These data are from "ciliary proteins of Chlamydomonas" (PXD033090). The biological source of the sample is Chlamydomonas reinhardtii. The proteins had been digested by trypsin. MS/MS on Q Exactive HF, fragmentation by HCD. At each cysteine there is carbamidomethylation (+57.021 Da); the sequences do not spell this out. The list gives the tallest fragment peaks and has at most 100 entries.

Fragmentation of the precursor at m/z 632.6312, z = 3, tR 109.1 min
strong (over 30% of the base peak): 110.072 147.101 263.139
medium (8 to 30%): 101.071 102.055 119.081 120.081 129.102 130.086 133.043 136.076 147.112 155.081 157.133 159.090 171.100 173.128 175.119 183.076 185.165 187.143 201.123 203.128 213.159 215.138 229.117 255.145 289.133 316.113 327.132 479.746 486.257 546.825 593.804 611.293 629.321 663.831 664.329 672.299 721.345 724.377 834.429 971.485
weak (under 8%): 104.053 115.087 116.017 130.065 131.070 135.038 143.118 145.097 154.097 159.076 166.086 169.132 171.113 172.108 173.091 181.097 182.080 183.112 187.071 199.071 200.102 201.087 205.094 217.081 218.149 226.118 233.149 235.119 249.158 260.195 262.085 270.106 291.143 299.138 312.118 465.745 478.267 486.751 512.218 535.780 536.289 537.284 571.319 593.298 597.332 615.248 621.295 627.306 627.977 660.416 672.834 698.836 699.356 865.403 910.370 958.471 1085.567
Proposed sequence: VLTCHIPHLDASCEPF
Probability correct: 0.99
Alternative assignments: none
Modified residues: only the fixed ones; Formula: C83H126N22O25S2; Calculated monoisotopic mass: 1894.8706 Da; Precursor mass error: +0.6 ppm; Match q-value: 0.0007; Source protein: Uncharacterized protein (CHLRE_01g025400v5, A0A2K3E6E5); Residues: 3707-3722; Neutral mass: 1894.872 Da; Stretches of unproven order: V1-L2, T3-H5, P7-H8, C13-E14
What each peak is: E immonium 102.06; H immonium 110.07; F immonium 120.08; C(cam) immonium 133.04; y1 166.09; a2 185.17; b2 213.16; y2 263.14; b8^2+ 479.75; b9^2+ 536.29; b10^2+ 593.80; b5 611.29; int PHLDAS 621.30; b11^2+ 629.32; b12-18^2+ 663.83; b12-18^2+ M+1 664.33; b12^2+ 672.83; b6 724.38